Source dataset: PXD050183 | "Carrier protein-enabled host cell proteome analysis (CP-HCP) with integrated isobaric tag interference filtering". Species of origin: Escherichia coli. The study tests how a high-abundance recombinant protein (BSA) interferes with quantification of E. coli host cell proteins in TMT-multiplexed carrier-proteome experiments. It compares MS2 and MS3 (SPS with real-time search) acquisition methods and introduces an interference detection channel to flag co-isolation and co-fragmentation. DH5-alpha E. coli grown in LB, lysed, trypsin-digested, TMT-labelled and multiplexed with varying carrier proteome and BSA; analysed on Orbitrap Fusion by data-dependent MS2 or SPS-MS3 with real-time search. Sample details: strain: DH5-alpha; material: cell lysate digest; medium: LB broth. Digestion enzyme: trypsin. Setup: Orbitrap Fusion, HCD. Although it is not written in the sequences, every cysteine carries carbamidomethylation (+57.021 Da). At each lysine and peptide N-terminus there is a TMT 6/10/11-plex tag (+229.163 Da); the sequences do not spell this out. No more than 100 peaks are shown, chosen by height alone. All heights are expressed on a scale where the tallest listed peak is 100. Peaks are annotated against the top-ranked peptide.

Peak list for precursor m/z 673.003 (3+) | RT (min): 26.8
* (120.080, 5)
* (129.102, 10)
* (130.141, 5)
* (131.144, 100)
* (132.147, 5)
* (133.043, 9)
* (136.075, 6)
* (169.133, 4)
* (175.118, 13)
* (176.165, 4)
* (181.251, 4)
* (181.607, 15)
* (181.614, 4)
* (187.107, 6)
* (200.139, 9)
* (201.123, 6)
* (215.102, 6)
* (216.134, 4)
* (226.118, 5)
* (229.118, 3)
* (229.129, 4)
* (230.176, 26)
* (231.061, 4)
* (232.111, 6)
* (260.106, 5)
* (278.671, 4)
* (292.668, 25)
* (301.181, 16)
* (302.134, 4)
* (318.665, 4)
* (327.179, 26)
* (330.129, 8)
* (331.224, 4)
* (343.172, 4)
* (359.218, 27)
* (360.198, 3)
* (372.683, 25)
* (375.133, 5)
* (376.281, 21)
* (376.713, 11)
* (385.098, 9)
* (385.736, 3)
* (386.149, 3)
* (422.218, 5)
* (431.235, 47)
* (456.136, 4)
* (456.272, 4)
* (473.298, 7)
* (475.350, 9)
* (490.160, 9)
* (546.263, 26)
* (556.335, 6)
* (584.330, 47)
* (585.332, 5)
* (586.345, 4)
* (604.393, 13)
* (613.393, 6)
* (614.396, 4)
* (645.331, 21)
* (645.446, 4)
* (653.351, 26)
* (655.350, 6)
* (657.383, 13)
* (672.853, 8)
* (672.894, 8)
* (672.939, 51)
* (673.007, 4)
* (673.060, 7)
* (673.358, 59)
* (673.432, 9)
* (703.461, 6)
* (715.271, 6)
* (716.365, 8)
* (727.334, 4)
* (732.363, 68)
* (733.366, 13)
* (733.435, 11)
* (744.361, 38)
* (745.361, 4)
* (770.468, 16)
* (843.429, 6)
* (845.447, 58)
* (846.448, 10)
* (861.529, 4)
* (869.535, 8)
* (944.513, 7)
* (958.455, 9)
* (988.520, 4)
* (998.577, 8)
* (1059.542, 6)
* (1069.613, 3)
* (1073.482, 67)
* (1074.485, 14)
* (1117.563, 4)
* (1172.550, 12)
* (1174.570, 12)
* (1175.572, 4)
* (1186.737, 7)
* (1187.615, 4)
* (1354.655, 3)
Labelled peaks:
130.14  tag reporter
131.14  tag reporter
132.15  tag reporter 13C
133.04  immonium C(cam)
175.12  y1
187.11  internal SV
201.12  internal LS
215.10  internal VD
226.12  internal PQ
229.13  y2-NH3
231.06  internal DD
232.11  internal CV-CO
260.11  internal CV
302.13  internal SVD
330.13  internal VDD
343.17  y3-NH3
359.22  b1
360.20  y3
375.13  internal CVD
386.15  internal PQC
431.24  y4
456.27  b2
490.16  internal CVDD
546.26  y5
556.34  a3
584.33  b3
585.33  b3 13C
645.33  y6
715.27  internal PQCVDD
727.33  b4-NH3
732.36  y7
733.37  y7 13C
744.36  b4
745.36  b4 13C
843.43  b5
845.45  y8
846.45  y8 13C
944.51  y9
958.46  b6
1059.54  y10
1073.48  b7
1074.49  b7 13C
1172.55  b8
1174.57  y11
1175.57  y11 13C
1354.66  b10-H2O
Best match: EPQCVDDVLSVDANAR
Conf.: 99%
Chemical formula: C80[13C]4H138N23[15N]O31S
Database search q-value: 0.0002
Protein: 1-deoxy-D-xylulose 5-phosphate reductoisomerase (dxr, P45568)
Measured neutral mass: 2015.987 Da
Order not fixed by the main ion series: N14-A15